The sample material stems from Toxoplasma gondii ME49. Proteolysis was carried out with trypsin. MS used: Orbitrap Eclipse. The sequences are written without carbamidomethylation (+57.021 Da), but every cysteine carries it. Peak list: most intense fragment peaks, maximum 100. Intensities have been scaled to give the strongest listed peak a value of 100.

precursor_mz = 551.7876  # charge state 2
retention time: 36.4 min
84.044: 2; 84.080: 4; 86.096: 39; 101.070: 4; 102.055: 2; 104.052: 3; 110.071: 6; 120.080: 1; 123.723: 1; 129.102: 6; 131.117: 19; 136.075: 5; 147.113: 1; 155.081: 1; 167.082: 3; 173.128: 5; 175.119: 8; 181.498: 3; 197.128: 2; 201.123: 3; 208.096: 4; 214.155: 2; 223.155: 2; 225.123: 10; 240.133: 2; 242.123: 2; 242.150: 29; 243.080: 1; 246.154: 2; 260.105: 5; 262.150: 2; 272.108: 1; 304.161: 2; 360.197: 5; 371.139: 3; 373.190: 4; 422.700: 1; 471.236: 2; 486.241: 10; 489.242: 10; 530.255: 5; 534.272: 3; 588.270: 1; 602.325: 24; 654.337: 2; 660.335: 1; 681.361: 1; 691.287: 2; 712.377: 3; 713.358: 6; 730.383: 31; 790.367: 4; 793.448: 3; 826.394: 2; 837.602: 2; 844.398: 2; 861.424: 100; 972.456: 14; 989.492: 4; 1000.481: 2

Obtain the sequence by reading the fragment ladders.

The 2+ precursor ion, m/z 551.7876, has neutral mass 1101.561 Da.

y series read C-terminus first; origin at water plus a proton (19.018):
y1 175.119: +156.101 = R
y2 246.154: +71.035 = A
y3 360.197: +114.043 = N
y4 489.242: +129.045 = E
y5 602.325: +113.083 = L/I
y6 730.383: +128.058 = Q
y7 861.424: +131.041 = M
The gap from the last y ion to the whole peptide (MH+) is 241.14, which corresponds to a mass that would fit L/I + Q

Reading from the N-terminal end, the b series starts at a proton (1.007):
b2 242.150: +241.143 = a mass that would fit L/I + Q
b3 373.190: +131.040 = M

The steps fix [241.143]MQLENAR, where a mass stands for residues that they leave open. Mass does not tell L from I, so L stands for either.

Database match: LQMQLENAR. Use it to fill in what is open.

241.143 Da is LQ, whose residues add up to 241.143.
The whole peptide comes to 1101.560 Da, against 1101.561 measured.

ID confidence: 0.99
Ion assignments: imm E-H2O = 84.044, imm L/I = 86.096, imm Q = 101.070, imm E = 102.055, imm M = 104.052, y1 = 175.119, a2 = 214.155, b2-NH3 = 225.123, b2 = 242.150, y2 = 246.154, QM internal = 260.105, y3 = 360.197, b3 = 373.190, y7-NH3(2+) = 422.700, y8-H2O(2+) = 486.241, y4 = 489.242, y5 = 602.325, y6-H2O = 712.377, y6-NH3 = 713.358, y6 = 730.383, y7-NH3 = 844.398, y7 = 861.424, y8-NH3 = 972.456